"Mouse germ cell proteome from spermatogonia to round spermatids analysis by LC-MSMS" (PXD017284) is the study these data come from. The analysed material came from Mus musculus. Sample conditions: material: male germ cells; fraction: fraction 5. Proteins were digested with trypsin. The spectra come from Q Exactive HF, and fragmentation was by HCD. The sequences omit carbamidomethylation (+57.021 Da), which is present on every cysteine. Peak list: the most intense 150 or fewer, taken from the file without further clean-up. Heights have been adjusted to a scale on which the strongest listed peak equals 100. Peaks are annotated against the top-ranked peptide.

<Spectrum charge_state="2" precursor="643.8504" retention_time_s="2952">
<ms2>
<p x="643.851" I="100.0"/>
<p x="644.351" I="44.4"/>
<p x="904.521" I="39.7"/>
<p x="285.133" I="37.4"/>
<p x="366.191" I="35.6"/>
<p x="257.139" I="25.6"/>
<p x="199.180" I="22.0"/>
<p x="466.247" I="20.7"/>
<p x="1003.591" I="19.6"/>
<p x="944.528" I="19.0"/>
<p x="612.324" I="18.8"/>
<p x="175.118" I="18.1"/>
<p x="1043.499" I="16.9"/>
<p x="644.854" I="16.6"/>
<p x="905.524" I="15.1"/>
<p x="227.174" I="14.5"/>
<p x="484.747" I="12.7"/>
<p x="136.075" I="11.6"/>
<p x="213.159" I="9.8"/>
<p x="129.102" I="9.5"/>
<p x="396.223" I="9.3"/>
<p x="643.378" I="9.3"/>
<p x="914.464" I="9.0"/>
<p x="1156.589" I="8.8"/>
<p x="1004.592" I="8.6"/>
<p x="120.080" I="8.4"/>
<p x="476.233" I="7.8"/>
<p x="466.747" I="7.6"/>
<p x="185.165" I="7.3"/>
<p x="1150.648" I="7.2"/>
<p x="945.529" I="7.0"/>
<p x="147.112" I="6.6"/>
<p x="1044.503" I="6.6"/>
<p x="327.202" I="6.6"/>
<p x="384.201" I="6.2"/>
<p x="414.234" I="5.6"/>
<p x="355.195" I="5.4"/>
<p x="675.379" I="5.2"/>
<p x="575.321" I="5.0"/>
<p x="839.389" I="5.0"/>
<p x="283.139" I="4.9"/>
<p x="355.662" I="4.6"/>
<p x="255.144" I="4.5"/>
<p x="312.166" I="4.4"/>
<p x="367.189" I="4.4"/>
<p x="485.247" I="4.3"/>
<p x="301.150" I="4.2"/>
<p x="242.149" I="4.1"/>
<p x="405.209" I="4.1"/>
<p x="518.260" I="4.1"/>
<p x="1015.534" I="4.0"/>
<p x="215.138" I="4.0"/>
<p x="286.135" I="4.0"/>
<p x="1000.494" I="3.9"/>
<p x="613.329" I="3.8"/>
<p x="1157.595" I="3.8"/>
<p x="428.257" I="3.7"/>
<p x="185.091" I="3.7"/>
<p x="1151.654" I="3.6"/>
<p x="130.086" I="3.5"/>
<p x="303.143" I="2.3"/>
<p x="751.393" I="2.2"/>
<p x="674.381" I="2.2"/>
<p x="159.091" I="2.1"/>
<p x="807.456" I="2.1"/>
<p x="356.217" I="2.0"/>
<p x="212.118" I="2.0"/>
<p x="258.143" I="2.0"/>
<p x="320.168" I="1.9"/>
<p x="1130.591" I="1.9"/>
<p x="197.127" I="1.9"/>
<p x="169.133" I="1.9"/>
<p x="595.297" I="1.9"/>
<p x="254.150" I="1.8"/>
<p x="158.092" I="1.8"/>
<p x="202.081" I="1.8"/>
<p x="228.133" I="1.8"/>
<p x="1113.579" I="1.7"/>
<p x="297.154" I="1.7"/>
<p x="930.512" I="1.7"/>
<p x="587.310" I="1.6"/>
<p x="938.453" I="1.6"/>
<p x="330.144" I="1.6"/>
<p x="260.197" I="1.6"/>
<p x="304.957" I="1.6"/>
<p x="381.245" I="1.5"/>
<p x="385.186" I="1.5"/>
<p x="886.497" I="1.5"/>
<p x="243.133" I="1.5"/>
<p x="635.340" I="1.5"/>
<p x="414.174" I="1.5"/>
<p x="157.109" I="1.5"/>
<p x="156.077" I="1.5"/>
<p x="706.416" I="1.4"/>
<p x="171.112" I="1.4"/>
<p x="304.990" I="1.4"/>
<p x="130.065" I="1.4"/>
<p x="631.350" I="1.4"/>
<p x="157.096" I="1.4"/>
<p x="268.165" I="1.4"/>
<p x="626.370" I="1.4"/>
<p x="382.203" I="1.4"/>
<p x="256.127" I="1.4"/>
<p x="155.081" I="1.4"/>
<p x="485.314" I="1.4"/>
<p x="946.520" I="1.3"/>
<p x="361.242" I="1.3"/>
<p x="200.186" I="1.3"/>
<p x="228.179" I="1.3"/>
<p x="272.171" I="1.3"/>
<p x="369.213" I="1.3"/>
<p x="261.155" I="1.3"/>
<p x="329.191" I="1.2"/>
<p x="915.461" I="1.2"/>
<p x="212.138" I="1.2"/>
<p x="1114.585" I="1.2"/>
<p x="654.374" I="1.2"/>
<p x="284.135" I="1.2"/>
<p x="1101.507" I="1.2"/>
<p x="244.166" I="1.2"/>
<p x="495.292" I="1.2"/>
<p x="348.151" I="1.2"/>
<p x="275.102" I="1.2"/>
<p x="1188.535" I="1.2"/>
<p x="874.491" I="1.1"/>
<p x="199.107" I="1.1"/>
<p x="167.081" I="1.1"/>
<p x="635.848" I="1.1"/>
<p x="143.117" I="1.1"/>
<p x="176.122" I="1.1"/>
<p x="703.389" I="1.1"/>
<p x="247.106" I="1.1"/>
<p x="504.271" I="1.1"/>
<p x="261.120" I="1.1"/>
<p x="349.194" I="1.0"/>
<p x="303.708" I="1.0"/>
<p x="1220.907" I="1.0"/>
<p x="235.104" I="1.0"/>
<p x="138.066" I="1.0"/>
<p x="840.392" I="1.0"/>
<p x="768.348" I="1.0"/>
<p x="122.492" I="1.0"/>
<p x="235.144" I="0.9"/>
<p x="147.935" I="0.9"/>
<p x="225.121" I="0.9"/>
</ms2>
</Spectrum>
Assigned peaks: 643.851: precursor^2+ | 644.351: precursor^2+ isotope | 199.180: a2 | 466.247: y7^2+ | 612.324: y5 | 175.118: y1 | 1043.499: y8-NH3 | 644.854: precursor^2+ 2nd isotope | 227.174: b2 | 136.075: imm. Y | 914.464: y7-NH3 | 1156.589: y9-NH3 | 466.747: y7^2+ isotope | 1044.503: y8-NH3 isotope | 675.379: b5 | 255.144: y2-NH3 | 312.166: y3-NH3 | 1015.534: b8 | 613.329: y5 isotope | 1157.595: y9-NH3 isotope | 751.393: y6-NH3 | 159.091: imm. W | 356.217: b3 | 595.297: y5-NH3 | 158.092: y1-NH3 | 587.310: y9^2+ | 635.340: precursor-NH3^2+ | 157.109: y1-H2O | 200.186: a2 isotope | 228.179: b2 isotope | 272.171: y2 | 329.191: y3 | 915.461: y7-NH3 isotope | 176.122: y1 isotope
Suggested sequence: ILEYRPWGPR
Confidence: 0.99
Alternative assignments: none in contention
Molecular formula: C61H91N17O14 | Calculated monoisotopic mass: 1285.6931 Da | Mass error: -5.4 ppm | Intensity explained: 43% | Backbone bonds with an ion: 7 of 9 | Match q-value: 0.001